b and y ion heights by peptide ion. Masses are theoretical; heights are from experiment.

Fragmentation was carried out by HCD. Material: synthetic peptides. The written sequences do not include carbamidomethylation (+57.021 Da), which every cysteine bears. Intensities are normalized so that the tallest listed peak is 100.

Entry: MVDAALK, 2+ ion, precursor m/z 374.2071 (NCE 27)
147.113   15% "y_1"
231.116   14% "b_2"
260.197   22% "y_2"
308.687   1% "y_6 2+"
331.234   11% "y_3"
346.143   3% "b_3"
402.271   24% "y_4"
417.180   1% "b_4"
488.217   1% "b_5"
517.298   100% "y_5"
616.366   69% "y_6"

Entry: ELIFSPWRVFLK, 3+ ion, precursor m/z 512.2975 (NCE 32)
147.113   37% "y_1"
243.134   14% "b_2"
260.197   16% "y_2"
407.265   4% "y_3"
473.287   86% "y_7 2+"
503.286   4% "b_4"
516.803   99% "y_8 2+"
590.337   100% "y_9 2+"
646.879   30% "y_10 2+"
703.421   5% "y_11 2+"
848.514   9% "y_6"
945.567   41% "y_7"
1032.599   24% "y_8"

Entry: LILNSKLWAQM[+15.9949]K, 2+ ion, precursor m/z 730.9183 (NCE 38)
147.113   17% "y_1"
227.175   100% "b_2"
294.148   32% "y_2"
340.259   10% "b_3"
422.207   7% "y_3"
454.302   3% "b_4"
460.755   2% "y_7 2+"
493.244   33% "y_4"
504.271   3% "y_8 2+"
541.334   3% "b_5"
561.292   7% "y_9 2+"
617.834   7% "y_10 2+"
669.429   4% "b_6"
674.376   2% "y_11 2+"
679.323   28% "y_5"
782.513   10% "b_7"
792.407   16% "y_6"
920.502   6% "y_7"
1007.534   12% "y_8"
1121.577   12% "y_9"
1234.661   10% "y_10"

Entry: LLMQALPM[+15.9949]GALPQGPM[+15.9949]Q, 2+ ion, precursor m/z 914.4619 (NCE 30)
147.076   10% "y_1"
227.175   6% "b_2"
294.112   6% "y_2"
391.165   29% "y_3"
448.186   36% "y_4"
557.312   21% "b_5"
576.245   4% "y_5"
670.396   8% "b_6"
673.297   100% "y_6"
786.381   10% "y_7"
914.484   57% "b_8"
1042.542   11% "b_10"
1155.626   5% "b_11"
1158.528   20% "y_11"

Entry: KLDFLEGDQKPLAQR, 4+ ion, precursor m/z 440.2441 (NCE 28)
175.119   13% "y_1"
242.186   2% "b_2"
292.679   7% "y_5 2+"
303.178   9% "y_2"
309.186   2% "b_5 2+"
319.182   2% "y_8 3+"
338.189   1% "y_9 3+"
356.727   7% "y_6 2+"
357.213   11% "b_3"
374.215   15% "y_3"
420.756   22% "y_7 2+"
478.270   9% "y_8 2+"
487.299   4% "y_4"
504.282   81% "b_4"
506.780   100% "y_9 2+"
571.302   73% "y_10 2+"
584.352   87% "y_5"
617.366   43% "b_5"
712.446   7% "y_6"
746.408   2% "b_6"
840.505   1% "y_7"

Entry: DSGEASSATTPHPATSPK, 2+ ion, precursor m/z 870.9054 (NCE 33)
203.066   16% "b_2"
244.166   42% "y_2"
331.198   27% "y_3"
389.130   29% "b_4"
460.167   34% "b_5"
600.335   100% "y_6"
737.394   22% "y_7"
834.447   96% "y_8"
935.495   36% "y_9"
1036.542   50% "y_10"
1107.579   44% "y_11"
1194.611   63% "y_12"
1281.643   53% "y_13"
1352.680   24% "y_14"

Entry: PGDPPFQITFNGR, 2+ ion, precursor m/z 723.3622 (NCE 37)
155.081   9% "b_2"
175.119   7% "y_1"
232.140   6% "y_2"
270.108   62% "b_3"
346.183   6% "y_3"
367.161   17% "b_4"
464.214   1% "b_5"
493.252   14% "y_4"
540.285   12% "y_9 2+"
588.812   100% "y_10 2+"
594.299   43% "y_5"
611.282   4% "b_6"
707.383   43% "y_6"
739.341   4% "b_7"
835.442   41% "y_7"
982.510   34% "y_8"
1079.563   81% "y_9"
1176.616   49% "y_10"
1348.664   3% "y_12"

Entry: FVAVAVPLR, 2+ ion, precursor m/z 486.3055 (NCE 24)
175.119   1% "y_1"
242.666   1% "y_4 2+"
247.144   56% "b_2"
278.184   1% "y_5 2+"
288.203   1% "y_2"
318.181   37% "b_3"
327.719   1% "y_6 2+"
363.237   2% "y_7 2+"
385.256   14% "y_3"
412.771   1% "y_8 2+"
417.250   7% "b_4"
484.324   16% "y_4"
488.287   5% "b_5"
555.361   56% "y_5"
587.355   1% "b_6"
654.430   25% "y_6"
725.467   100% "y_7"
824.535   2% "y_8"